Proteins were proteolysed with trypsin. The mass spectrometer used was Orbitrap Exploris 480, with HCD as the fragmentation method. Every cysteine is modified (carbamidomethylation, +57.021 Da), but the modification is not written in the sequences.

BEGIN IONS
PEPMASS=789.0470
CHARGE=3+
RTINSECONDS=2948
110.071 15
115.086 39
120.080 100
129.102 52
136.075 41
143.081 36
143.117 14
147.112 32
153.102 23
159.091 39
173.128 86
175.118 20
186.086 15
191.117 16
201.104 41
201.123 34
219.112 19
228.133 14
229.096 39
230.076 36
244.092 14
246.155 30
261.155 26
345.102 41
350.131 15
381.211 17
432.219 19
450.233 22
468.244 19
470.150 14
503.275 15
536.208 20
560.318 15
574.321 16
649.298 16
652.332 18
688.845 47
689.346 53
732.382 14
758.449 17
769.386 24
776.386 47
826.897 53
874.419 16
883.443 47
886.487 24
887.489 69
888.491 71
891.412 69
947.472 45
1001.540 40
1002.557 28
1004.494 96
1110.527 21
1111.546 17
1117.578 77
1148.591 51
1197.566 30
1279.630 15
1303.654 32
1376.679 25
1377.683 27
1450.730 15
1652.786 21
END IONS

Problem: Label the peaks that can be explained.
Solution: y1 = 175.118, y2 = 246.155, y4 = 432.219, y5 = 560.318, y6 = 689.346, y7 = 776.386, y8 = 891.412, y9 = 1004.494, y10 = 1117.578, y11 = 1303.654, y11^2 = 652.332, y12 = 1450.730, y13^2 = 769.386, y14 = 1652.786, y14^2 = 826.897, y15^2 = 883.443, b2 = 143.081, b5-NH3 = 470.150, a2 = 115.086, internal-AN = 186.086, internal-ND = 230.076, internal-NDD = 345.102, internal-N(+0.98)SF = 350.131, internal-N(+0.98)SFW = 536.208, Imm-F = 120.080, Imm-W = 159.091

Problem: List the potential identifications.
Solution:
  AANDDLLN(+0.98)SFWLLDSEKGEAR: 0.99

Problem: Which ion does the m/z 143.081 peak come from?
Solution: Peak m/z 143.081 -> b2: the first 2 residues (AA), charge 1+.

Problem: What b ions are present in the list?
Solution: b2.

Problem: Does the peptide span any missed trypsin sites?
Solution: Missed sites: 1, after K17.